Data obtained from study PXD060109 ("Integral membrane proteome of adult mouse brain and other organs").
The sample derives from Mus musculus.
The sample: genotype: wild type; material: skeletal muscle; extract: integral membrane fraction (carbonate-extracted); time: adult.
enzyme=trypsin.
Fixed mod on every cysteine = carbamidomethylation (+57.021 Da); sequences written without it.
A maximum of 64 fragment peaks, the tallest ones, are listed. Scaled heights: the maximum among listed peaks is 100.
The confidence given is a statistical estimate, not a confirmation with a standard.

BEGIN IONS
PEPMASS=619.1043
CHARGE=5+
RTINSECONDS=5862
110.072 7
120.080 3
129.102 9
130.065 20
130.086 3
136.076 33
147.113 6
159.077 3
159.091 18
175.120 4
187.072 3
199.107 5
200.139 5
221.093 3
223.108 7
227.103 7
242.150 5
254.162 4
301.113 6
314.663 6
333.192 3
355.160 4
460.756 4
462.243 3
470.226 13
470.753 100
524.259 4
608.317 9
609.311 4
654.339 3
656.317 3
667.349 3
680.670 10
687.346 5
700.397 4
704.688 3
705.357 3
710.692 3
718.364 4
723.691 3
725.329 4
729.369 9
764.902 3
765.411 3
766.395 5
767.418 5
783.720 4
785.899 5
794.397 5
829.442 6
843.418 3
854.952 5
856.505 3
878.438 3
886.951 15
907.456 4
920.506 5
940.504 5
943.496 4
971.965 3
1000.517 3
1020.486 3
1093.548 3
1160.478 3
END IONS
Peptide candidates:
1. IQNNWSYGENIDEELKTHPM[Oxidation]LRPYK - 90%
Elemental formula: C137H207N37O43S
Calculated monoisotopic mass: 3090.4869 Da
Error: -0.6 ppm
Bond coverage: 11 of 24
Source protein: Ryanodine receptor 1 (Ryr1, E9PZQ0)
Organism: Mus musculus
Measured neutral mass: 3090.485 Da
Order taken from the database: I1-Q2, N3-W5, G8-E9, L15-H18, P19-Y24
Annotated peaks: imm Y 136.08; imm W 159.09; y14^2+ 886.95; y1-H2O 129.10; y18^3+ 729.37; imm H 110.07; GEN internal 301.11; y1 147.11; y13^2+ 829.44; y7 920.51; b2 242.15; y14-CH4SO^2+ 854.95; y15^2+ 943.50; y7^2+ 460.76; y19^3+ 783.72; y11^2+ 700.40; b6-H2O 725.33; y16^2+ 1000.52; y7-CH4SO 856.51; y1-NH3 130.09; y18^2+ 1093.55; y16^3+ 667.35; b5 656.32; y14-NH3^2+ 878.44